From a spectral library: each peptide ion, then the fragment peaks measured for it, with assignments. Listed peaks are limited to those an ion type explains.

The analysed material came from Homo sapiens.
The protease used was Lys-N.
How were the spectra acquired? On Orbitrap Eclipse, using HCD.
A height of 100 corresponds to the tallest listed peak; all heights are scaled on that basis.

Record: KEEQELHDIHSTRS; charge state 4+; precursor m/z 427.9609
223.154 [6] = internal-LH-CO
240.097 [7] = internal-EQ-H2O
251.150 [13] = internal-LH
253.092 [27] = internal-HD
258.108 [7] = internal-EQ
285.143 [10] = y5-H2O(2+)
294.148 [44] = y5(2+)
318.157 [10] = y8(3+)
341.684 [7] = y6-H2O(2+)
350.690 [23] = y6(2+)
355.851 [7] = y9(3+)
363.197 [20] = y3
366.177 [16] = internal-LHD
370.158 [7] = b3-NH3
387.186 [8] = b3
399.196 [7] = y7-H2O(2+)
408.203 [15] = y7(2+)
423.704 [27] = p-NH3(4+)
423.954 [19] = p-NH3(4+) M+1
432.219 [7] = y4-H2O
450.229 [100] = y4
467.725 [15] = y8-H2O(2+)
476.732 [81] = y8(2+)
496.719 [29] = b8-NH3(2+)
498.221 [18] = b4-NH3
505.233 [30] = b8(2+)
515.246 [8] = b4
533.275 [23] = y9(2+)
587.288 [42] = y5
588.791 [13] = y10-H2O(2+)
597.797 [13] = y10(2+)
627.259 [19] = b5-NH3
653.315 [17] = y11-NH3(2+)
700.372 [27] = y6
815.398 [36] = y7
952.458 [6] = y8
Probability: 99%

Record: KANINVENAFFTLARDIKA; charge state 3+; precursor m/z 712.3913
120.081 [100] = immonium F
200.139 [5] = b2
218.150 [12] = y2
314.183 [5] = b3
331.235 [8] = y3
442.238 [6] = b8(2+)
477.749 [9] = b9(2+)
584.351 [8] = y5-H2O
585.341 [10] = y5-NH3
640.374 [10] = b6
673.400 [15] = y6
769.417 [13] = b7
786.485 [15] = y7
883.460 [14] = b8
887.532 [26] = y8
902.973 [19] = b16(2+)
937.487 [7] = b9-NH3
954.501 [30] = b9
959.506 [9] = b17(2+)
1004.034 [6] = y18(2+)
1034.599 [30] = y9
1101.568 [11] = b10
1181.667 [12] = y10
1366.748 [7] = y12
Probability: 99%

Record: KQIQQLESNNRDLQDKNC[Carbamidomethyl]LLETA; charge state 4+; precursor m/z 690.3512
173.092 [18] = y2-H2O
191.102 [100] = y2
240.134 [15] = b2-NH3
302.134 [16] = y3-H2O
370.243 [23] = b3
609.332 [9] = b5-NH3
626.362 [31] = b5
685.853 [15] = p-H2O(4+)
686.096 [13] = p-NH3(4+)
727.865 [17] = b12(2+)
738.365 [24] = b18(3+)
784.408 [21] = b13(2+)
784.910 [26] = b13(2+) M+1
848.434 [48] = b14(2+)
897.453 [14] = b15-NH3(2+)
905.947 [39] = b15(2+)
945.966 [12] = y16(2+)
970.011 [15] = b16(2+)
970.505 [22] = b16(2+) M+1
1027.035 [20] = b17(2+)
Probability: 99%

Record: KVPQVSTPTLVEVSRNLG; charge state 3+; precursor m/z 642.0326
181.097 [7] = internal-TP-H2O
199.106 [4] = internal-TP
201.123 [8] = internal-VE-CO
226.118 [14] = internal-PQ
228.171 [7] = b2
229.119 [9] = internal-VE
325.186 [10] = internal-VPQ
453.276 [4] = b4
459.266 [9] = y4
460.766 [3] = b9-H2O(2+)
469.770 [5] = b9(2+)
513.264 [7] = internal-PQVST
517.308 [8] = b10-H2O(2+)
517.799 [4] = b10-NH3(2+)
526.310 [7] = b10(2+)
535.321 [3] = b5-NH3
546.298 [46] = y5
552.349 [3] = b5
628.342 [7] = y6-NH3
645.365 [57] = y6
722.412 [7] = b7-H2O
740.429 [18] = b7
756.398 [11] = y7-H2O
774.409 [100] = y7
811.461 [4] = b15(2+)
868.488 [12] = b16(2+)
873.475 [54] = y8
920.516 [30] = b9-H2O
938.529 [31] = b9
986.553 [12] = y9
1023.620 [7] = a10
1033.603 [5] = b10-H2O
1051.613 [38] = b10
1087.598 [5] = y10
1150.668 [4] = b11
1184.649 [8] = y11
1279.736 [4] = b12
Probability: 99%